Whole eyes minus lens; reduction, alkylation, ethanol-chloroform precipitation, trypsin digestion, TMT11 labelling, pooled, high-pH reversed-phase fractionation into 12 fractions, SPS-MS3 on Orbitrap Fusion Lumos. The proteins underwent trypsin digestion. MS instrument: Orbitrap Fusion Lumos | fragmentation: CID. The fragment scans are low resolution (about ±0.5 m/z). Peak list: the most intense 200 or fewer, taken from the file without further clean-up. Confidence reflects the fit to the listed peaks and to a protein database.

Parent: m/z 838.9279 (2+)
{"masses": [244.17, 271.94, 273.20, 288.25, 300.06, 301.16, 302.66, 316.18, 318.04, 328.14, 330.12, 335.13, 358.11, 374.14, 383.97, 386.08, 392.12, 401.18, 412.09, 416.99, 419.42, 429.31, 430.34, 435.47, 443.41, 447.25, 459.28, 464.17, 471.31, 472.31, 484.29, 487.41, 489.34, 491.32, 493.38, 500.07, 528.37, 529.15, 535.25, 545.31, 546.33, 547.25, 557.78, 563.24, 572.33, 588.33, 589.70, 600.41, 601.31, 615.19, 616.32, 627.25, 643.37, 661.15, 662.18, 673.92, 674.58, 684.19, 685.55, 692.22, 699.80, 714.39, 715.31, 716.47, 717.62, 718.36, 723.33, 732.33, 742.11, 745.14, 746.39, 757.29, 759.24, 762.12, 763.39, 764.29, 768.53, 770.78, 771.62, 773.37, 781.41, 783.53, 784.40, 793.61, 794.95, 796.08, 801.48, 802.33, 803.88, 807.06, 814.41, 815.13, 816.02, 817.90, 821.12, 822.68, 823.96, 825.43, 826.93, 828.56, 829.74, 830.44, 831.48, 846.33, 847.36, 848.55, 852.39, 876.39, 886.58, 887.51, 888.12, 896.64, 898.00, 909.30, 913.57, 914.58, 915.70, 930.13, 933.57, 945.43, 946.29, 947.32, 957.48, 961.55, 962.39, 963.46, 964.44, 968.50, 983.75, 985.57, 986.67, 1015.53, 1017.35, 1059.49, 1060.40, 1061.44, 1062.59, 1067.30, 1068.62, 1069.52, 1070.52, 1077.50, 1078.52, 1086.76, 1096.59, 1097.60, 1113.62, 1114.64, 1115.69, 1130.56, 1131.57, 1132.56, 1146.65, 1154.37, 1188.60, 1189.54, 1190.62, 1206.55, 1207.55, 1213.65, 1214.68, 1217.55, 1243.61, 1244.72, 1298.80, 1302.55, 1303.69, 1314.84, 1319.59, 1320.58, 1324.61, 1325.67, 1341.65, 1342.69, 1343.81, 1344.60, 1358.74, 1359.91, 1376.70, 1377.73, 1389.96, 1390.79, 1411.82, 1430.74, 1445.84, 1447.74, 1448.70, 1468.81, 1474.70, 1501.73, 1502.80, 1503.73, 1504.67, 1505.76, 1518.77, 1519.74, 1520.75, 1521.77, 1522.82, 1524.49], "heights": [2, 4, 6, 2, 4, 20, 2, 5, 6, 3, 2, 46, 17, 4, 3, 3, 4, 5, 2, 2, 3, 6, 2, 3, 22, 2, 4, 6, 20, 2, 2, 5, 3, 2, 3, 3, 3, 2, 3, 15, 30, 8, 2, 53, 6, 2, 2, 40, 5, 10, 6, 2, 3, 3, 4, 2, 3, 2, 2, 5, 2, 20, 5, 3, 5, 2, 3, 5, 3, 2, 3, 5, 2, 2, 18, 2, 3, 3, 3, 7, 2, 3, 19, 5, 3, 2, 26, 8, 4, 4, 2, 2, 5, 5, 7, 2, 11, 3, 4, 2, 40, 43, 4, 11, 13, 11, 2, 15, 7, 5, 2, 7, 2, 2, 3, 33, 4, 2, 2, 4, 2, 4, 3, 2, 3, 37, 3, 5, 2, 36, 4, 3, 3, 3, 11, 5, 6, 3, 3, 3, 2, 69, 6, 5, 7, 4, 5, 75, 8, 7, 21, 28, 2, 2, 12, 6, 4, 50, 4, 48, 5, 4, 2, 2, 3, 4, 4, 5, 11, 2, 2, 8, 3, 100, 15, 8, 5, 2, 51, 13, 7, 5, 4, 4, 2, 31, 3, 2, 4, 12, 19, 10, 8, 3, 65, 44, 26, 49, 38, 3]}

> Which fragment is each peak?
335.13 [y2], 464.17 [y3], 563.24 [y4], 692.22 [y5], 763.39 [y6], 876.39 [y7], 963.46 [y8], 1077.50 [y9], 1206.55 [y10], 1319.59 [y11], 1376.70 [y12], 301.16 [b1], 358.11 [b2], 471.31 [b3], 600.41 [b4], 714.39 [b5], 801.48 [b6], 914.58 [b7], 985.57 [b8], 1114.64 [b9], 1213.65 [b10], 1342.69 [b11], 1502.80 [b12], 545.31 [y4-H2O], 945.43 [y8-H2O], 1059.49 [y9-H2O], 1060.40 [y9-NH3], 1188.60 [y10-H2O], 784.40 [b6-NH3], 968.50 [b8-NH3], 1096.59 [b9-H2O], 1325.67 [b11-NH3], 273.20 [a1], 443.41 [a3], 572.33 [a4], 829.74 [p-H2O^2], 472.31 [b3 M+1], 601.31 [b4 M+1], 715.31 [b5 M+1], 764.29 [y6 M+1], 802.33 [b6 M+1], 915.70 [b7 M+1], 946.29 [y8-H2O M+1], 964.44 [y8 M+1], 986.67 [b8 M+1], 1061.44 [y9-NH3 M+1], 1078.52 [y9 M+1], 1115.69 [b9 M+1], 1207.55 [y10 M+1], 1214.68 [b10 M+1], 1320.58 [y11 M+1], 1343.81 [b11 M+1], 1377.73 [y12 M+1], 1503.73 [b12 M+1]

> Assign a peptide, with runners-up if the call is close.
[+229.1629]-AGLENSLAEVEC[+57.0215]R (0.99)

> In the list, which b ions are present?
b1, b2, b3, b4, b5, b6, b7, b8, b9, b10, b11 and b12.